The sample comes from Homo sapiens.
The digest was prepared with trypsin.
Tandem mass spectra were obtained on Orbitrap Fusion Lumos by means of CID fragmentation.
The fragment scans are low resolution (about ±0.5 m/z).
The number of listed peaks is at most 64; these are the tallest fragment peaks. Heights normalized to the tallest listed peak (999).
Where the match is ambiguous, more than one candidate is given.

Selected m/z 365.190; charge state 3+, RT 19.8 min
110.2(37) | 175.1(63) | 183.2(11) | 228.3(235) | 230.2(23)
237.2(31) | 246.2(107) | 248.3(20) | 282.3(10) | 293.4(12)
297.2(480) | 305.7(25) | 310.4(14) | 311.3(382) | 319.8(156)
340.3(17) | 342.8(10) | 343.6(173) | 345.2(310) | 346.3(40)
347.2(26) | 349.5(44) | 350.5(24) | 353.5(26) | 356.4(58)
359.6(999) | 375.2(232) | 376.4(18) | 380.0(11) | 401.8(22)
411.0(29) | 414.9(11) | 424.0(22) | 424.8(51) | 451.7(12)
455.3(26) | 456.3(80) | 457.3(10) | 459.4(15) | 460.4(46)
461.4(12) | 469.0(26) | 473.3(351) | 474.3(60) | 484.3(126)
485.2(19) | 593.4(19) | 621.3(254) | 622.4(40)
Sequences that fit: {"(+229.16)-DQM(+15.99)EAVR": "probable, 85%"}
Chemical formula: C41[13C]4H77N12[15N]O16S; Explained intensity: 56%; Source protein: A-type potassium channel modulatory protein DPP6 (DPP6, P42658); Species: Homo sapiens; Neutral mass: 1092.548 Da
Marked peaks:
175.1 → y1
311.3 → y5^2
345.2 → y3 or b1
359.6 → precursor-H2O^3
375.2 → y6^2 or b4^2
401.8 → b5-H2O^2
455.3 → b2-H2O
460.4 → b6^2
473.3 → b2
621.3 → y5
622.4 → y5 M+1